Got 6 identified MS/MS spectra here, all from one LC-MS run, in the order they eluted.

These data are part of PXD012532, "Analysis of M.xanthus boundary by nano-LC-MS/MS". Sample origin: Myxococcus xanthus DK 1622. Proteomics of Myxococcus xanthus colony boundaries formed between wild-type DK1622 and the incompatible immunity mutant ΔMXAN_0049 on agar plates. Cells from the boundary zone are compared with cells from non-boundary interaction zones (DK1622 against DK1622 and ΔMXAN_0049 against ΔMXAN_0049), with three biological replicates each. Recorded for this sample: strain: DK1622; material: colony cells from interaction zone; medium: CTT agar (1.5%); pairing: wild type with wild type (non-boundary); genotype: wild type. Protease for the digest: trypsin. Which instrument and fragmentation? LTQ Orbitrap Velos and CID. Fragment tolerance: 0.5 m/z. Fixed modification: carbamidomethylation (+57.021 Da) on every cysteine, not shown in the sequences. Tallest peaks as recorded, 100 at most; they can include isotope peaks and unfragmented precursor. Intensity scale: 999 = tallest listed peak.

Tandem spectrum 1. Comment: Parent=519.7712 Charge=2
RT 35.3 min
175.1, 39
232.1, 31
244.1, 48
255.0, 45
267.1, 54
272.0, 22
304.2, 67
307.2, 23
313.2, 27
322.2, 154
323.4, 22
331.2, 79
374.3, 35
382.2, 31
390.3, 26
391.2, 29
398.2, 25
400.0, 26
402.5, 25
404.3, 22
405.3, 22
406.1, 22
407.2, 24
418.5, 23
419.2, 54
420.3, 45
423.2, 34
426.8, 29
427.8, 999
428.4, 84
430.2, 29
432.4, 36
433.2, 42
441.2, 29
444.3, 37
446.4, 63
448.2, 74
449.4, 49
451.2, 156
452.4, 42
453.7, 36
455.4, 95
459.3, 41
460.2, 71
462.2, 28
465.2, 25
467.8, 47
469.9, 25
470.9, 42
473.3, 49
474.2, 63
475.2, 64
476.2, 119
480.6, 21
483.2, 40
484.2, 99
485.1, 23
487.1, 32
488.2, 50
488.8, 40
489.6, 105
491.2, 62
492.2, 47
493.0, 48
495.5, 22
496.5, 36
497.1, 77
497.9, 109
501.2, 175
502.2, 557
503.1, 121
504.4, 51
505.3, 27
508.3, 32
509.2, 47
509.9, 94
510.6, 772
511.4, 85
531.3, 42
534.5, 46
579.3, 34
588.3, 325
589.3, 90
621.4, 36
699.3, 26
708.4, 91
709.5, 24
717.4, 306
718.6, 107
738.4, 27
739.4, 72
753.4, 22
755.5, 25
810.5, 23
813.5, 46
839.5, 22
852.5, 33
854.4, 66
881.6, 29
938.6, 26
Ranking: {"ALHEGAEVGR": "99%"}
Theoretical neutral mass: 1037.5254 Da; Precursor error: +2.3 ppm; Cleavages seen: 9 of 9
Peak annotations:
- 175.1: y1
- 232.1: y2
- 331.2: y3
- 460.2: y4
- 531.3: y5
- 588.3: y6
- 717.4: y7
- 854.4: y8
- 427.8: y8^2
- 484.2: y9^2
- 322.2: b3
- 451.2: b4
- 508.3: b5
- 579.3: b6
- 708.4: b7
- 313.2: y3-H2O
- 699.3: y7-H2O
- 304.2: b3-H2O
- 433.2: b4-H2O
- 423.2: a4
- 510.6: precursor-H2O^2
- 452.4: b4 M+1
- 589.3: y6 M+1
- 709.5: b7 M+1
- 718.6: y7 M+1

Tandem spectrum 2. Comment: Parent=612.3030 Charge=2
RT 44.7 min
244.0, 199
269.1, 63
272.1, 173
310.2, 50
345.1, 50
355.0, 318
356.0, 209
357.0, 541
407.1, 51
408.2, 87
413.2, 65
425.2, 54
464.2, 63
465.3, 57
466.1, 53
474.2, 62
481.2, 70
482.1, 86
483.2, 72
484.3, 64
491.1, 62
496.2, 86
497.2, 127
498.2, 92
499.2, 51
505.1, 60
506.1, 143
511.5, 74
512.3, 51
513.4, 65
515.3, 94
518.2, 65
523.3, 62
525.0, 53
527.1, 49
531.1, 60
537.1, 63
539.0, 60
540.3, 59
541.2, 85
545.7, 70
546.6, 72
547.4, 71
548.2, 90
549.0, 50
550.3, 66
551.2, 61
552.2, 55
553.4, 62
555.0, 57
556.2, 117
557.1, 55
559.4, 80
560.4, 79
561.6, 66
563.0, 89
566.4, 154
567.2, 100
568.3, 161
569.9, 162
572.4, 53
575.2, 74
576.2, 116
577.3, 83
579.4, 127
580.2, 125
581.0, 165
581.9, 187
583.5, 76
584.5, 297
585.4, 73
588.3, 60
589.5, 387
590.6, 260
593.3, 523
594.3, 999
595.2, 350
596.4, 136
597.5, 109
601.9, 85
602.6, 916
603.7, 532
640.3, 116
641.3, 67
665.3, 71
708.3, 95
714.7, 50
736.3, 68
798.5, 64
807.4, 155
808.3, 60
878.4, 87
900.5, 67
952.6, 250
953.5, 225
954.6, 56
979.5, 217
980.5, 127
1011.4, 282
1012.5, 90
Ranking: {"IVGM[Oxidation]AAEEYPK": "90%"}
Theoretical neutral mass: 1222.5904 Da; Precursor error: +0.9 ppm; Cleavages seen: 6 of 10
Peak annotations:
- 244.0: y2
- 407.1: y3
- 665.3: y5
- 736.3: y6
- 807.4: y7
- 1011.4: y9
- 559.4: b6
- 541.2: b6-H2O
- 808.3: y7 M+1
- 1012.5: y9 M+1

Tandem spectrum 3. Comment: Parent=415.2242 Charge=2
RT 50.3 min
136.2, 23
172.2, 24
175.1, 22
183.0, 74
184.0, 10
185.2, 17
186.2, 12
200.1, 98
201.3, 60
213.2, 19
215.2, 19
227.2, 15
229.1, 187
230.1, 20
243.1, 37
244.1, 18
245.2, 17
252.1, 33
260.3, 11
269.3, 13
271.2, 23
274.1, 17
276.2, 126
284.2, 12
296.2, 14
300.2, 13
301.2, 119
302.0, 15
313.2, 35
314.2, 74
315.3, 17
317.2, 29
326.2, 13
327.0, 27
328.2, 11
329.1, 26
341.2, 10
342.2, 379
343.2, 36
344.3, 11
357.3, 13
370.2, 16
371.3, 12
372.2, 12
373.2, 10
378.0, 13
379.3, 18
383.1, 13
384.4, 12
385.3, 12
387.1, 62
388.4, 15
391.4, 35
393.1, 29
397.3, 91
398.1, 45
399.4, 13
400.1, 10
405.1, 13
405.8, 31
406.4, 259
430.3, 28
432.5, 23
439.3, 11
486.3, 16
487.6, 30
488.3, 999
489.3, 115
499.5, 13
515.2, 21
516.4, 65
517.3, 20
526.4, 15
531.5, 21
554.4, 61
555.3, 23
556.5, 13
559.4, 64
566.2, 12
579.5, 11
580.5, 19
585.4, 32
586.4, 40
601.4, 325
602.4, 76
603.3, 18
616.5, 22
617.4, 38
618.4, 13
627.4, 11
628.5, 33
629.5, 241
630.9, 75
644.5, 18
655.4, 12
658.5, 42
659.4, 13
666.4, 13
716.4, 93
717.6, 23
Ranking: {"IDIPDTR": "98%"}
Theoretical neutral mass: 828.4341 Da; Precursor error: -0.3 ppm; Cleavages seen: 6 of 6
Peak annotations:
- 175.1: y1
- 276.2: y2
- 391.4: y3
- 488.3: y4
- 601.4: y5
- 301.2: y5^2
- 716.4: y6
- 229.1: b2
- 342.2: b3
- 554.4: b5
- 314.2: a3
- 406.4: precursor-H2O^2
- 489.3: y4 M+1
- 555.3: b5 M+1
- 602.4: y5 M+1
- 717.6: y6 M+1

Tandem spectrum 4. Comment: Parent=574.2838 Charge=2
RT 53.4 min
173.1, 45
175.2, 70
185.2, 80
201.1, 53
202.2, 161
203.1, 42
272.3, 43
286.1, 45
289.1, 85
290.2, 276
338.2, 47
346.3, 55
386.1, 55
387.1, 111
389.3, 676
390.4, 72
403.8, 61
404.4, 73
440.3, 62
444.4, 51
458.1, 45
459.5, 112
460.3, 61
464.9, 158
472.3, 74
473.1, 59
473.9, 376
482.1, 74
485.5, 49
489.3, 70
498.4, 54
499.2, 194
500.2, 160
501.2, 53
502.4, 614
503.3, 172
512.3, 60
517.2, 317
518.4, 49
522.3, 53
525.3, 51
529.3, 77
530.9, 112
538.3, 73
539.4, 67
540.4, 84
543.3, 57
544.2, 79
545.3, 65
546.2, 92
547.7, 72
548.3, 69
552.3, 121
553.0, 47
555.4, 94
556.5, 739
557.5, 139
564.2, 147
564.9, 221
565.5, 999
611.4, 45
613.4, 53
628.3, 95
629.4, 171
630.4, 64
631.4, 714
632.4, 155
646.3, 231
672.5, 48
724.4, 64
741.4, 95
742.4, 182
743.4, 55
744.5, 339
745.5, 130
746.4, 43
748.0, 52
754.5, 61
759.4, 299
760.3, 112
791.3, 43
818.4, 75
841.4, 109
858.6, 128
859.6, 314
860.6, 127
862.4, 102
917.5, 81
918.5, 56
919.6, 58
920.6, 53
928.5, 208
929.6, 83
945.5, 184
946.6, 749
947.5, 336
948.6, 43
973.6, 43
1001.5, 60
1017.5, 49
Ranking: {"SNSDLEIVDR": "99%"}
Theoretical neutral mass: 1146.5517 Da; Precursor error: +1.2 ppm; Cleavages seen: 9 of 9
Peak annotations:
- 175.2: y1
- 290.2: y2
- 389.3: y3
- 502.4: y4
- 631.4: y5
- 744.5: y6
- 859.6: y7
- 946.6: y8
- 473.9: y8^2
- 530.9: y9^2
- 202.2: b2
- 289.1: b3
- 517.2: b5
- 646.3: b6
- 759.4: b7
- 858.6: b8
- 973.6: b9
- 613.4: y5-H2O
- 928.5: y8-H2O
- 185.2: b2-NH3
- 386.1: b4-H2O
- 387.1: b4-NH3
- 499.2: b5-H2O
- 628.3: b6-H2O
- 629.4: b6-NH3
- 741.4: b7-H2O
- 742.4: b7-NH3
- 489.3: a5
- 945.5: a9
- 565.5: precursor-H2O^2
- 390.4: y3 M+1
- 503.3: y4 M+1
- 630.4: b6-NH3 M+1
- 632.4: y5 M+1
- 743.4: b7-NH3 M+1
- 745.5: y6 M+1
- 760.3: b7 M+1
- 860.6: y7 M+1
- 947.5: y8 M+1

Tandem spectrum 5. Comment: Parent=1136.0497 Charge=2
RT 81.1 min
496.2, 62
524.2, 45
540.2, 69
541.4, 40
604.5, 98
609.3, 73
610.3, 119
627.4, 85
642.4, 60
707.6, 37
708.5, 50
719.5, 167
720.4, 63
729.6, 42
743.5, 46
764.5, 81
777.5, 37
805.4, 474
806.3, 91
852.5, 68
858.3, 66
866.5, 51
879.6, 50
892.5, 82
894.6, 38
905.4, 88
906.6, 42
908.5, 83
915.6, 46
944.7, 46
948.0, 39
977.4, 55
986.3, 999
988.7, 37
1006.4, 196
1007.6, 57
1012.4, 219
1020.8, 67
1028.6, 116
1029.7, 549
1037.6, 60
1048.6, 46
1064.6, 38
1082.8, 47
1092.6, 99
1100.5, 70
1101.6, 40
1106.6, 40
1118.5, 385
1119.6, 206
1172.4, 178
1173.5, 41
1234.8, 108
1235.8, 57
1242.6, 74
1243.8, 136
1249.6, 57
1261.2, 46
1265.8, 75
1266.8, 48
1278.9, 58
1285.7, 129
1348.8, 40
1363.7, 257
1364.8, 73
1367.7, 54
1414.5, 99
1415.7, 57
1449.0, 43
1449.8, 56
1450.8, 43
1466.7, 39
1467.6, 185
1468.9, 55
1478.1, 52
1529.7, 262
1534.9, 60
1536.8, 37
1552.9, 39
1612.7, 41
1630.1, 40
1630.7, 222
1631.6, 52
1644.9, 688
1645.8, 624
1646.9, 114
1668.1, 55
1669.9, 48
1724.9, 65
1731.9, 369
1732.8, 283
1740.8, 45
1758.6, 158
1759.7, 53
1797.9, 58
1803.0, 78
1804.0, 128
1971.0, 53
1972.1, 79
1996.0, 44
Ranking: {"NVSPAASPALEDLTWDEQATR": "99%"}
Theoretical neutral mass: 2270.0815 Da; Precursor error: +1.5 ppm; Cleavages seen: 13 of 20
Peak annotations:
- 604.5: y5
- 719.5: y6
- 905.4: y7
- 1006.4: y8
- 1119.6: y9
- 1234.8: y10
- 1363.7: y11
- 1644.9: y14
- 1731.9: y15
- 866.5: y15^2
- 1803.0: y16
- 1971.0: y18
- 986.3: y18^2
- 1029.7: y19^2
- 540.2: b6
- 627.4: b7
- 908.5: b10
- 1037.6: b11
- 1265.8: b13
- 1552.9: b15
- 1996.0: b19
- 1529.7: y13-H2O
- 609.3: b7-H2O
- 610.3: b7-NH3
- 777.5: b9-H2O
- 1348.8: b14-H2O
- 1534.9: b15-H2O
- 720.4: y6 M+1
- 906.6: y7 M+1
- 1007.6: y8 M+1
- 1235.8: y10 M+1
- 1266.8: b13 M+1
- 1364.8: y11 M+1
- 1645.8: y14 M+1
- 1732.8: y15 M+1
- 1972.1: y18 M+1

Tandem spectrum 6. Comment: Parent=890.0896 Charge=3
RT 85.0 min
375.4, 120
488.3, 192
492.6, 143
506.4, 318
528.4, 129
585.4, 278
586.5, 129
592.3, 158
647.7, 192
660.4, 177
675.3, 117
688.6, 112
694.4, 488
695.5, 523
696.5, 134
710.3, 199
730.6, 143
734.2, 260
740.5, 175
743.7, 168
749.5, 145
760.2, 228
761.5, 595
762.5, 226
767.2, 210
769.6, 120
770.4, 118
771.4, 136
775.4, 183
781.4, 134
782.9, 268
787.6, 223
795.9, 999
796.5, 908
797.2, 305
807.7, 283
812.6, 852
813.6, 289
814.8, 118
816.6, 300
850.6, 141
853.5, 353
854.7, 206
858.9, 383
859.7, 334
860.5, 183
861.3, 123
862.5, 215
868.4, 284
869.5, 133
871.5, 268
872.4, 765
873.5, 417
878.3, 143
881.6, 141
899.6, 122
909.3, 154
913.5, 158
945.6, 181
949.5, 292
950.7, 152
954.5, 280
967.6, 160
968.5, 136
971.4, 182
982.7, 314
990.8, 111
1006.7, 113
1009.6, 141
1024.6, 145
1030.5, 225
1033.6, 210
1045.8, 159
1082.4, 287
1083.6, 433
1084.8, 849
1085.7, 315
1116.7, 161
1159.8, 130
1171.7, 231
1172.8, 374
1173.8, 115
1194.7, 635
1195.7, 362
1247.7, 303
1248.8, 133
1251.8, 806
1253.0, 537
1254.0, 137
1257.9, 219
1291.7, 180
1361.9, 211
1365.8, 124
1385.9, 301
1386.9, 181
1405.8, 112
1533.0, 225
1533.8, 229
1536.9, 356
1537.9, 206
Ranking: {"VPMPAGTEVYAMGGPGFGSTPGTPSFR": "90%"}
Theoretical neutral mass: 2667.2461 Da; Precursor error: +0.3 ppm; Cleavages seen: 8 of 26
Peak annotations:
- 506.4: y4
- 761.5: y7
- 862.5: y8
- 949.5: y9
- 1006.7: y10
- 812.6: y17^2
- 1045.8: b10
- 1116.7: b11
- 1361.9: b14
- 954.5: b20^2
- 1082.4: b23^2
- 488.3: y4-H2O
- 1247.7: b12 or b26^2
- 762.5: y7 M+1
- 950.7: y9 M+1